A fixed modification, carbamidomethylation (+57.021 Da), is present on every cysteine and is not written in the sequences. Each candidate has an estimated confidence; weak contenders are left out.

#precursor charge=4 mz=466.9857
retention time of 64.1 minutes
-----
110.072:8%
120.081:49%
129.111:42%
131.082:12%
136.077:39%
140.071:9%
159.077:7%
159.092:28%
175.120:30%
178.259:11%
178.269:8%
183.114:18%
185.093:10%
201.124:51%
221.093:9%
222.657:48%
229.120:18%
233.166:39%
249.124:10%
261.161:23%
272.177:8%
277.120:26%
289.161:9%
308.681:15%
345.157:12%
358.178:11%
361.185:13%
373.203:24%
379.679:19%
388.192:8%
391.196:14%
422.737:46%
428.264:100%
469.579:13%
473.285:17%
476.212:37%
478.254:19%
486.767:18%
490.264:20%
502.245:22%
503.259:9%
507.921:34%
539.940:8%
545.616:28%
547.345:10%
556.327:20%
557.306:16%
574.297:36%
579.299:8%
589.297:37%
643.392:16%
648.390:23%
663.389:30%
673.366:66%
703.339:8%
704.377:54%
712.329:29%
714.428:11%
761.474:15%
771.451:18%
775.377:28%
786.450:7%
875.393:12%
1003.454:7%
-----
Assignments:
- y1, 175.120
- y3++, 222.657
- y5++, 308.681
- y6++, 373.203
- y7++, 422.737
- y8++, 486.767
- y11+++, 469.579
- y12+++, 507.921
- y13+++, 545.616
- y14+++, 579.299
- y8-NH3++, 478.254
- b6-H2O, 712.329
- b7-H2O, 875.393
- b8-H2O, 1003.454
- Y immonium, 136.077
Top candidate: ETIDRDYQVEGDLRR (0.99)
PTMs: none
Theoretical neutral mass: 1863.9075 Da
Matched intensity: 26%
Bond coverage: 10 of 14
Precursor neutral mass: 1863.914 Da
Order taken from the database: R5-Y7, G11-D12, L13-R14

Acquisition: Biological source: Rhizobium etli CFN 42. The sample: strain: CFN42; material: bacteroids from root nodules; setting: symbiosis with Phaseolus vulgaris; time: 18 days post-inoculation. Cleavage enzyme: trypsin. Note that the data were acquired on LTQ with HCD fragmentation.